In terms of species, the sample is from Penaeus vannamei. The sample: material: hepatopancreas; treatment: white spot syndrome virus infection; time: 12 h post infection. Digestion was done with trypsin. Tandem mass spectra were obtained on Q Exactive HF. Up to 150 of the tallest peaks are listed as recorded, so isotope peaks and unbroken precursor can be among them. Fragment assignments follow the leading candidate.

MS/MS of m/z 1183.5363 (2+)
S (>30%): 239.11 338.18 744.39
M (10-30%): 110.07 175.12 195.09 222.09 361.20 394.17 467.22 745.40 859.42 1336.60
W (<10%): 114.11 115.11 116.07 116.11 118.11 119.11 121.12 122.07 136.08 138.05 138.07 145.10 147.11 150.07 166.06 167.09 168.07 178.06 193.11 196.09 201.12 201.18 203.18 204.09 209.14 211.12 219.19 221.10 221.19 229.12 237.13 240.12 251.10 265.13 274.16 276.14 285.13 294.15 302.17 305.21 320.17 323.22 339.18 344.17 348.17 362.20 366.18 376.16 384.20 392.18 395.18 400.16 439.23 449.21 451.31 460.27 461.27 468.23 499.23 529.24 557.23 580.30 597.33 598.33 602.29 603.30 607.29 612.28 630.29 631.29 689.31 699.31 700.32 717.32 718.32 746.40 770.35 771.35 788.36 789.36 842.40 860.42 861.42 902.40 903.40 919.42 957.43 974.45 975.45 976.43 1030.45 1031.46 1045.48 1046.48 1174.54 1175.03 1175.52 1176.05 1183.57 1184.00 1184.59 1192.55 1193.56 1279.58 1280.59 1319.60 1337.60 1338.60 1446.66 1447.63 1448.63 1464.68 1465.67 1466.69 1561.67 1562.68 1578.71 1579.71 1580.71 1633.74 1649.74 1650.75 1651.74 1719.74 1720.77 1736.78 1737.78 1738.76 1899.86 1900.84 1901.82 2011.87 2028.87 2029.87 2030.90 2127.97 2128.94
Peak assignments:
- 175.12: y1
- 361.20: y2
- 460.27: y3
- 597.33: y4
- 744.39: y5
- 859.42: y6
- 974.45: y7
- 1045.48: y8
- 1192.55: y9
- 1279.58: y10
- 1336.60: y11
- 1578.71: y13
- 1649.74: y14
- 1736.78: y15
- 2028.87: y17
- 2127.97: y18
- 239.11: b2
- 338.18: b3
- 467.22: b4
- 630.29: b5
- 717.32: b6
- 788.36: b7
- 902.40: b8
- 1030.45: b9
- 344.17: y2-NH3
- 580.30: y4-NH3
- 957.43: y7-NH3
- 1446.66: y12-H2O
- 1447.63: y12-NH3
- 1561.67: y13-NH3
- 1719.74: y15-NH3
- 2011.87: y17-NH3
- 221.10: b2-H2O
- 320.17: b3-H2O
- 449.21: b4-H2O
- 612.28: b5-H2O
- 699.31: b6-H2O
- 770.35: b7-H2O
- 211.12: a2
- 439.23: a4
- 602.29: a5
- 1174.54: precursor-H2O++
- 201.12: int VE-CO
- 209.14: int HV-CO
- 229.12: int VE
- 237.13: int HV
- 251.10: int YS
- 285.13: int FH
- 348.17: int HVE-H2O
- 366.18: int HVE
- 384.20: int FHV
- 392.18: int VEY
- 400.16: int DFH
- 499.23: int DFHV
- 529.24: int HVEY
- 110.07: imm. H
- 136.08: imm. Y
- 114.11: reporter
- 115.11: reporter
- 116.11: reporter
- 118.11: reporter
- 119.11: reporter
- 121.12: reporter
- 240.12: b2 M+1
- 339.18: b3 M+1
- 362.20: y2 M+1
- 461.27: y3 M+1
- 468.23: b4 M+1
- 598.33: y4 M+1
- 603.30: a5 M+1
- 631.29: b5 M+1
- 700.32: b6-H2O M+1
- 718.32: b6 M+1
- 745.40: y5 M+1
- 746.40: y5 M+2
- 771.35: b7-H2O M+1
- 789.36: b7 M+1
- 860.42: y6 M+1
- 861.42: y6 M+2
- 903.40: b8 M+1
- 975.45: y7 M+1
- 1031.46: b9 M+1
- 1046.48: y8 M+1
- 1175.03: precursor-H2O++ M+1
- 1193.56: y9 M+1
- 1280.59: y10 M+1
- 1337.60: y11 M+1
- 1338.60: y11 M+2
- 1448.63: y12-NH3 M+1
- 1562.68: y13-NH3 M+1
- 1579.71: y13 M+1
- 1580.71: y13 M+2
- 1650.75: y14 M+1
- 1651.74: y14 M+2
- 1737.78: y15 M+1
- 2029.87: y17 M+1
Peptide candidates:
1. THVEYSANQGSFADDFHVWR: high
Modifications: none | Elemental formula: C106H144N30O33 | Calculated mass: 2365.0512 Da | Cleavages seen: 18 of 19 | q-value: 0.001 | Residues whose order the peaks leave open: T1-H2